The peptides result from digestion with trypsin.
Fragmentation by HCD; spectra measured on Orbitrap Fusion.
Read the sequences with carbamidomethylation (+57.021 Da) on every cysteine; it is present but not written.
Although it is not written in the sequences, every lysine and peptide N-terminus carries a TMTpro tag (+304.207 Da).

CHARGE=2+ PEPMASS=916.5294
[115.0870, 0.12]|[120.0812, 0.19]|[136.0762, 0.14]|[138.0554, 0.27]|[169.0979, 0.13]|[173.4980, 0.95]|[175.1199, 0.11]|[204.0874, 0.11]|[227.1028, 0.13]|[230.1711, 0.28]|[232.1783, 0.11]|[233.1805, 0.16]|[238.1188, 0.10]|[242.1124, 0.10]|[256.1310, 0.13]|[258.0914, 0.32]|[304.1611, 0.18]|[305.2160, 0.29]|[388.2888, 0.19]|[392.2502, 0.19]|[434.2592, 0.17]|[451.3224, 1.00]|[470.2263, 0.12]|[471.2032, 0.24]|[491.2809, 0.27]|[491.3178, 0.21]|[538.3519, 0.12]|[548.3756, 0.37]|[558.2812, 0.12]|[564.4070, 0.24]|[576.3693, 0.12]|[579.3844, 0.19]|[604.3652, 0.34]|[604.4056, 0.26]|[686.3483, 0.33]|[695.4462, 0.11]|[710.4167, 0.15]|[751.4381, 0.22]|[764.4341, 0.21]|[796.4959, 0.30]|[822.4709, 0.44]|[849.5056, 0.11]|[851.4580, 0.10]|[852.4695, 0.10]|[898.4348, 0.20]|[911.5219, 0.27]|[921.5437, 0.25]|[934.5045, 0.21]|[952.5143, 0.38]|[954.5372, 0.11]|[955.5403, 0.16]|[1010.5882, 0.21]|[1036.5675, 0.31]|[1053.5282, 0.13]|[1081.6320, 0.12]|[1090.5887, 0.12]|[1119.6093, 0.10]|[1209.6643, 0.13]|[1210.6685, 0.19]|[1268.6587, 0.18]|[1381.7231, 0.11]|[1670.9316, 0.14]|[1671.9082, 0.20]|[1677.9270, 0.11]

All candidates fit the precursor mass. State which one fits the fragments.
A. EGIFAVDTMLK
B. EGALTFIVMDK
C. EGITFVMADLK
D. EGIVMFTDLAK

Choice A, EGIFAVDTMLK. b and y ion matches: 15 for A, 4 for B, 8 for C and 5 for D.

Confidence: near certain
Peaks accounted for:
120.08,imm. F
305.22,cleaved tag
434.26,b1
451.32,y1
491.28,b2
564.41,y2
576.37,a3
604.37,b3
695.45,y3
751.44,b4
796.50,y4
822.47,b5
911.52,y5
921.54,b6
1010.59,y6
1036.57,b7
1081.63,y7
1119.61,b8-H2O
1268.66,b9
Apparently also in the isolation window: SVLCSTPCVNIPASPFMQK, 3+, precursor 915.48. Ions: b2 491.32, y2 579.38, b3 604.41, b4 764.43, b6 952.51, y8 1209.66